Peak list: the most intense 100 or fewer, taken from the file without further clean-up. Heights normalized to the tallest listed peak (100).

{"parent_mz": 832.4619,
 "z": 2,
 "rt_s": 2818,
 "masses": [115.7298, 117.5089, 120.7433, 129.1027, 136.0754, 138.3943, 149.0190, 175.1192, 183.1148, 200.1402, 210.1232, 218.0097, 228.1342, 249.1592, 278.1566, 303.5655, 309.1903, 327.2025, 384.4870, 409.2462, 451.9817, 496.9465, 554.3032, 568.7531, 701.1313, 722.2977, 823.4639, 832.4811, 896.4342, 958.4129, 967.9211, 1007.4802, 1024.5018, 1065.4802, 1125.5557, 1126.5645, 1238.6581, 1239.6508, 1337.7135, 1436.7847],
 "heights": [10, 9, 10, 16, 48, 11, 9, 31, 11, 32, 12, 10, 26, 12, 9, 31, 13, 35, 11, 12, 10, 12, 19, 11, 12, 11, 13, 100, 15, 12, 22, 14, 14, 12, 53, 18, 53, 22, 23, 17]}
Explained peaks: 175.1192 [y1], 200.1402 [a2], 210.1232 [b2-H2O], 228.1342 [b2], 309.1903 [b3-H2O], 327.2025 [b3], 409.2462 [b4-NH3], 554.3032 [y4], 823.4639 [prec-H2O++], 1007.4802 [y8-NH3], 1125.5557 [y9], 1126.5645 [y9 M+1], 1238.6581 [y10], 1239.6508 [y10 M+1], 1337.7135 [y11], 1436.7847 [y12]
Candidates, best first:
#1 QVVVITQNIDELHR (very high, 99%)
Mods: none
Elemental formula: C72H122N22O23
Calculated mass: 1662.9053 Da
Mass error: +2.4 ppm
Matched intensity: 48%
Bond coverage: 6 of 13
From protein: NAD-dependent protein deacylase sirtuin-5, mitochondrial (SIRT5, Q3ZBQ0)
Species: Bos taurus
Neutral mass: 1662.909 Da

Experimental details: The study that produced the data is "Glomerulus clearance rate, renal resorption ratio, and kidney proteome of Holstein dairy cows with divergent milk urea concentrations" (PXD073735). Taxonomy: Bos taurus. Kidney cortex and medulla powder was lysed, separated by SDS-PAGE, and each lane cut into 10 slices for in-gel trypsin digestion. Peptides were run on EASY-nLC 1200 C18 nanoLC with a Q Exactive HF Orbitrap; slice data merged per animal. Sample conditions: strain: German Holstein; material: kidney cortex and medulla; medium: total mixed ration, 15% crude protein. Protease: trypsin. Acquired on Q Exactive HF.